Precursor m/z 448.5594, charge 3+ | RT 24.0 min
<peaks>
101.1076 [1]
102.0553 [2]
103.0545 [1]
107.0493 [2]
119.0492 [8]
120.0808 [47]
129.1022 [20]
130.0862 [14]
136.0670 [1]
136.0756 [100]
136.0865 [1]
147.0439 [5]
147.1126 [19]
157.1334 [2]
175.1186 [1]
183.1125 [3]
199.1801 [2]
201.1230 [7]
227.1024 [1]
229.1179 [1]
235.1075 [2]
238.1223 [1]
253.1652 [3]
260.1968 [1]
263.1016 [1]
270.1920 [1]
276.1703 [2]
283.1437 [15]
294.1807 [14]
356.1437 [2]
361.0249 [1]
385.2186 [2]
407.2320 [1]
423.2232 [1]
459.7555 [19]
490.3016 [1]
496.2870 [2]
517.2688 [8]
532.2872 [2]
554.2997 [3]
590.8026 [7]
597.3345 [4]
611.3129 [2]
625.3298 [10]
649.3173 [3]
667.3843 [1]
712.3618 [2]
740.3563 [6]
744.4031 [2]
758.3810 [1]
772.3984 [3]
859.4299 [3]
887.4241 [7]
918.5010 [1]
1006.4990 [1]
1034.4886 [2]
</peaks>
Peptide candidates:
  YFDIRPEEFK, probability 99%
Elemental formula: C64H90N14O18
Monoisotopic mass: 1342.6558 Da
Backbone bonds with an ion: 7 of 9
Source protein: Chromosomal replication initiator protein DnaA (dnaA, A3DHZ4)
Taxon: Acetivibrio thermocellus
Observed mass: 1342.656 Da
Order not fixed by the main ion series: I4-R5, P6-E7
Fragment matches: 136.0756 imm Y, 120.0808 imm F, 129.1022 y1-H2O, 147.1126 y1, 459.7555 y7++, 283.1437 a2, 130.0862 y1-NH3, 294.1807 y2, 517.2688 y8++, 590.8026 y9++, 201.1230 int. DI-CO, 649.3173 y5, 102.0553 imm E, 276.1703 y2-H2O, 496.2870 int. IRPE, 532.2872 int. FDIR, 356.1437 int. PEE, 385.2186 int. DIR, 235.1075 int. FD-CO, 263.1016 int. FD, 229.1179 int. DI, 270.1920 int. IR, 918.5010 y7, 423.2232 y3, 101.1076 imm K, 227.1024 int. PE

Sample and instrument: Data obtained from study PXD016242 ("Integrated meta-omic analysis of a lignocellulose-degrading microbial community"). Experimental condition: organism: SEM1b microbial consortium (Ruminiclostridium thermocellum, Coprothermobacter proteolyticus, Methanothermobacter thermautotrophicus and others); material: cells from culture; medium: spruce cellulose medium; time: 13 h. Digestion was done with trypsin. Instrument: Q Exactive, HCD.